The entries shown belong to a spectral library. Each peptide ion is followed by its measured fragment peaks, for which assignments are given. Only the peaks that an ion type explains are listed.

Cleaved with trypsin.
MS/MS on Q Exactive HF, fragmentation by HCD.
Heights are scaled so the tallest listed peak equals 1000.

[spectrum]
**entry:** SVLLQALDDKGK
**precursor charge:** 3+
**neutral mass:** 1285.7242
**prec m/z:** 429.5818
mass/charge | I | ion
101.071 | 66 | immonium Q
129.102 | 136 | y_1-H2O
130.086 | 23 | y_1-NH3
147.113 | 39 | y_1
159.113 | 1000 | a_2
187.108 | 206 | b_2
204.133 | 71 | y_2
300.192 | 37 | b_3
313.188 | 38 | int. LQA
332.230 | 65 | y_3
355.233 | 31 | int. LLQ
437.736 | 25 | y_8++
447.255 | 89 | y_4
494.275 | 59 | y_9++
544.272 | 24 | y_5-H2O
550.816 | 70 | y_10++
562.284 | 125 | y_5
675.372 | 137 | y_6
746.405 | 210 | y_7
857.428 | 134 | y_8-NH3
874.459 | 76 | y_8
How sure: 99%

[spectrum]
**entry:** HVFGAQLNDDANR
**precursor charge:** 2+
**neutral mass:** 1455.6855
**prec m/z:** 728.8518
mass/charge | I | ion
110.072 | 387 | immonium H
120.081 | 21 | immonium F
158.094 | 21 | y_1-NH3
175.119 | 86 | y_1
209.140 | 928 | a_2
237.135 | 879 | b_2
302.100 | 103 | int. DDA
360.199 | 137 | y_3
366.193 | 228 | b_3-H2O
384.203 | 52 | b_3
441.223 | 28 | b_4
475.224 | 87 | y_4
512.264 | 92 | b_5
704.296 | 32 | y_6
719.849 | 51 | parent-H2O++
753.413 | 27 | b_7
817.381 | 37 | y_7
1016.479 | 28 | y_9
1073.490 | 244 | y_10
1220.563 | 1000 | y_11
1319.637 | 128 | y_12
How sure: 99%